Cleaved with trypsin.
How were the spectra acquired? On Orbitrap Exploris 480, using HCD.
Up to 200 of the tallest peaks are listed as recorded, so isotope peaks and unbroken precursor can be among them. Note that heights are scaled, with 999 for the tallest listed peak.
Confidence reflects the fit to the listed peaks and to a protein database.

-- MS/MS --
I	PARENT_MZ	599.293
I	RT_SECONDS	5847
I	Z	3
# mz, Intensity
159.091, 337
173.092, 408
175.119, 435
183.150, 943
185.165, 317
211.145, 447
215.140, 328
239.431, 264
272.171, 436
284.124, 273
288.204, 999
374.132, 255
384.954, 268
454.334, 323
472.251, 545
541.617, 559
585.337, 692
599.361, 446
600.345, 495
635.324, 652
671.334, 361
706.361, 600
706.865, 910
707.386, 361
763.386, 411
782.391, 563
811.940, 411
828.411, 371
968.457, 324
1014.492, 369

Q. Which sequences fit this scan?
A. RDSLLQDGEFTMDLR - firm

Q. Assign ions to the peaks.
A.
175.12  y1
288.20  y2
635.32  y5
782.39  y6
968.46  y8
472.25  b4
585.34  b5
828.41  b7
1014.49  b9

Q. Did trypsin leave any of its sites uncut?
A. Count: 1. Location: after R1.

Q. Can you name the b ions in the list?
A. b4, b5, b7 and b9.